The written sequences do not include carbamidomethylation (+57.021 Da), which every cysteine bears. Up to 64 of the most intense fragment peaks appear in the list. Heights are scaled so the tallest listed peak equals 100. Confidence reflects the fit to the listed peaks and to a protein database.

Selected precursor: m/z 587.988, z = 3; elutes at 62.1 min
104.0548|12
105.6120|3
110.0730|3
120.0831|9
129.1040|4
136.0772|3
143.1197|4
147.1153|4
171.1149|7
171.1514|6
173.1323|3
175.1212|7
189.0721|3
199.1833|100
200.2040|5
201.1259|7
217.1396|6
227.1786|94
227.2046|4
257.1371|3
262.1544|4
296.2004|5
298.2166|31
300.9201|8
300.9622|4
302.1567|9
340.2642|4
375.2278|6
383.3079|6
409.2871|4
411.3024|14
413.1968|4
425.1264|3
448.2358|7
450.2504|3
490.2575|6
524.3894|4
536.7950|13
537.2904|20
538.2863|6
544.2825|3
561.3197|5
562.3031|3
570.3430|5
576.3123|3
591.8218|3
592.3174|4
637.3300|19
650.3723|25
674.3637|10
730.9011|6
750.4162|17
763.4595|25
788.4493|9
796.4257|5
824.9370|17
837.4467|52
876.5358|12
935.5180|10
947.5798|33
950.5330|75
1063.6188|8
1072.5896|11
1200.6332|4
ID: IGMIFQHFNLLWSR, confident
Modifications: none
Molecular formula: C84H124N22O18S
Calculated mass: 1760.9185 Da
Intensity explained: 20%
Neutral mass: 1760.942 Da
Order not shown by the fragments: N9-L10
Ion assignments: 824.9370 is y13(2+), 536.7950 is y8(2+), 104.0548 is imm M, 1072.5896 is y8, 935.5180 is y7, 674.3637 is y10(2+), 302.1567 is b3, 788.4493 is y6, 120.0831 is imm F, 448.2358 is y3, 175.1212 is y1, 171.1149 is b2, 730.9011 is y11(2+), 796.4257 is y12(2+), 561.3197 is y4, 262.1544 is y2, 413.1968 is internal-FQH, 143.1197 is a2, 1200.6332 is y9, 592.3174 is b10-H2O(2+), 562.3031 is b5, 110.0730 is imm H, 591.8218 is y9-H2O(2+)
Probable co-eluting peptide: LLLSIFDVEK [z=2] - 147.1153 is y1, 227.1786 is b2, 340.2642 is b3, 375.2278 is y3, 490.2575 is y4, 637.3300 is y5, 750.4162 is y6, 837.4467 is y7, 950.5330 is y8, 1063.6188 is y9

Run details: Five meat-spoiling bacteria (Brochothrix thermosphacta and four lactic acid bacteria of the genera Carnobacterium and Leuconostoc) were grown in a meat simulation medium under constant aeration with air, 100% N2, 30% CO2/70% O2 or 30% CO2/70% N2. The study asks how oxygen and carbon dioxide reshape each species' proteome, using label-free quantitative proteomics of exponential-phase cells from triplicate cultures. Conditions of this sample: material: bacterial cells; medium: meat simulation medium; time: exponential growth phase. Enzyme used for proteolysis: trypsin. Instrument and fragmentation method: Q Exactive HF-X, HCD.